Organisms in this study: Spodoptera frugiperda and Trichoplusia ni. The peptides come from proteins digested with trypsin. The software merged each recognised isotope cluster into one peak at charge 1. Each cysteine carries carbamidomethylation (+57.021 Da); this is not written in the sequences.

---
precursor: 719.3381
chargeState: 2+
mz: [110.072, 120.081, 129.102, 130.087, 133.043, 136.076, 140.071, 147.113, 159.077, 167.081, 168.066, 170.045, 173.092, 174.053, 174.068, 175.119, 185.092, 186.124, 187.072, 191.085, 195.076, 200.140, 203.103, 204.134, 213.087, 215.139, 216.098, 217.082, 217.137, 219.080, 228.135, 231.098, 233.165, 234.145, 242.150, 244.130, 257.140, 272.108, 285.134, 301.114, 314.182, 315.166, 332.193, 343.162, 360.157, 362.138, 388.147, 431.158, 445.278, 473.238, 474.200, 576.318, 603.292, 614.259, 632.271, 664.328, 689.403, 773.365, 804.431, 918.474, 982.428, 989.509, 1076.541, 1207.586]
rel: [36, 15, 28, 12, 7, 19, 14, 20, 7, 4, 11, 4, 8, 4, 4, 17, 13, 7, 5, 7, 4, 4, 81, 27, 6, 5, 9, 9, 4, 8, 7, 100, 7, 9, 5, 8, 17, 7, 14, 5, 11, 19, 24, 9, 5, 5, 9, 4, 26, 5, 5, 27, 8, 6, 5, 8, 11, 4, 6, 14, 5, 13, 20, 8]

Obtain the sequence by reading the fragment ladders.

Neutral precursor mass: 1436.662 Da, from m/z 719.3381 at charge 2+.

Start at 19.018 (water plus a proton) and follow the y series from the C-terminus:
y1 147.113: +128.095 = K
y2 204.134: +57.021 = G
y3 332.193: +128.059 = Q
y4 445.278: +113.085 = L/I
y5 576.318: +131.040 = M
y6 689.403: +113.085 = L/I
y7 804.431: +115.028 = D
y8 918.474: +114.043 = N
y9 989.509: +71.035 = A
y10 1076.541: +87.032 = S
y11 1207.586: +131.045 = M
Last y ion to MH+: 230.08 = a gap, perhaps E + T

b ions: N-terminus first, starting mass one proton (1.007):
b2 231.098: +230.091 = a gap, perhaps E + T, or M + V
b3 362.138: +131.040 = M

These steps get as far as [gap 230.091]MSANDLMLQGK, leaving the gaps open. Read L as L or I.

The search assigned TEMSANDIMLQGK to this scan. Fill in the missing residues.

- TE: calculated 230.090, observed 230.091
Whole peptide: calculated 1436.664 Da, measured 1436.662.

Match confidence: firm
Annotated peaks: 147.113 y1 +K; 204.134 y2 +G; 332.193 y3 +Q; 445.278 y4 +L; 576.318 y5 +M; 689.403 y6 +I; 804.431 y7 +D; 918.474 y8 +N; 989.509 y9 +A; 1076.541 y10 +S; 1207.586 y11 +M; 231.098 b2 +TE; 362.138 b3 +M; 129.102 y1-H2O; 130.087 y1-NH3; 186.124 y2-H2O; 314.182 y3-H2O; 315.166 y3-NH3; 213.087 b2-H2O; 431.158 b4-H2O; 203.103 a2; 159.077 internal-SA; 191.085 internal-MS-CO; 219.080 internal-MS; 242.150 internal-LQ; 301.114 internal-AND; 343.162 internal-NDI; 360.157 internal-DIM; 388.147 internal-SAND; 474.200 internal-NDIM